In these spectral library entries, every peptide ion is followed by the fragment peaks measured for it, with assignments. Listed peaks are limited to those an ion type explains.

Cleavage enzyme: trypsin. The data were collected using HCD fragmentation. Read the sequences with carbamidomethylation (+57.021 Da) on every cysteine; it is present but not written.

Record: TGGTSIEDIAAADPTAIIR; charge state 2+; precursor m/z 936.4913
175.119 = 166 (y1)
201.123 = 87 (int(SI))
284.124 = 109 (int(ADP))
299.135 = 92 (b4-H2O)
317.145 = 65 (b4)
386.164 = 116 (b5-H2O)
499.251 = 159 (b6-H2O)
670.424 = 999 (y6)
743.324 = 86 (b8-H2O)
761.329 = 132 (b8)
785.452 = 215 (y7)
874.414 = 74 (b9)
927.529 = 499 (y9)
998.562 = 743 (y10)
1111.644 = 197 (y11)
1226.668 = 320 (y12)
1337.702 = 66 (y13-H2O)
1355.716 = 468 (y13)
Conf.: 0.99